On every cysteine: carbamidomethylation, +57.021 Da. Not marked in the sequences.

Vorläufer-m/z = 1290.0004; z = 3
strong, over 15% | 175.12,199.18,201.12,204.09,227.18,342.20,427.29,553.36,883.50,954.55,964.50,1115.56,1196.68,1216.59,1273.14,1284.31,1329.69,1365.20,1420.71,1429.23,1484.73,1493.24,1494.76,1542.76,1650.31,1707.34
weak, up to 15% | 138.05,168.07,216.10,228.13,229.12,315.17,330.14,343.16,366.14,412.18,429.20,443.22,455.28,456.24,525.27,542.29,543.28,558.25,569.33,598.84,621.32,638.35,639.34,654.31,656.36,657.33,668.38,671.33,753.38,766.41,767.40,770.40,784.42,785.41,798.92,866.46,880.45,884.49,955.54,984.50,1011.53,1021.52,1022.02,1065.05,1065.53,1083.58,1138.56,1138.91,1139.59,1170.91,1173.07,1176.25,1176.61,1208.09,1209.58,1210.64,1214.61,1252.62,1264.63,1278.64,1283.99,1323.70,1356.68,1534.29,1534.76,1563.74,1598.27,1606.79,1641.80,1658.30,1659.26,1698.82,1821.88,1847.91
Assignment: ILDINSQVQQALLSDTSNPAYREDIEASKDHLKR (0.99)
Modified residues: none
Elemental formula: C165H271N49O58
Explained intensity: 81%
Source protein: Sperm equatorial segment protein 1 (SPESP1, Q6UW49)
Residues: 230-263
Organism: Homo sapiens
Measured neutral mass: 3866.979 Da
Peaks accounted for: y1 at 175.12, a2 at 199.18, internal-LS at 201.12, internal-SQ at 216.10, b2 at 227.18, internal-IN at 228.13, internal-LD at 229.12, internal-INS at 315.17, internal-NSQ at 330.14, b3 at 342.20, internal-DIN at 343.16, a4 at 427.29, internal-INSQ at 443.22, b4 at 455.28, internal-LDIN at 456.24, y9++ at 542.29, y4 at 553.36, b5 at 569.33, y10++ at 598.84, b6-H2O at 638.35, b6-NH3 at 639.34, b6 at 656.36, y5 at 668.38, b7-H2O at 766.41, b7-NH3 at 767.40, b7 at 784.42, y13++ at 798.92, b8-NH3 at 866.46, y14++ at 880.45, b8 at 883.50, y8 at 954.55, y16++ at 964.50, b9 at 1011.53, y17++ at 1021.52, y17++ iso1 at 1022.02, y18++ at 1065.05, y9 at 1083.58, y19++ at 1115.56, b10 at 1139.59, y20++ at 1173.07, y10 at 1196.68, y21-NH3++ at 1208.09, b11 at 1210.64, b22++ at 1214.61, y21++ at 1216.59, y22-NH3++ at 1264.63, y22++ at 1273.14, p-H2O+++ at 1283.99, p-NH3+++ at 1284.31, b12 at 1323.70, y23++ at 1329.69, y24-NH3++ at 1356.68, y24++ at 1365.20, y25-NH3++ at 1420.71, y25++ at 1429.23, b27-NH3++ at 1484.73, b27++ at 1493.24, y27-NH3++ at 1534.29, y27++ at 1542.76, y28-NH3++ at 1598.27, y28++ at 1606.79, y29-NH3++ at 1641.80, y29++ at 1650.31, b30++ at 1658.30, y30-NH3++ at 1698.82, y30++ at 1707.34

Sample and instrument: Sample source (organism): Homo sapiens. Sample details: material: ejaculated spermatozoa. Enzyme used for proteolysis: trypsin. Fragmented using HCD.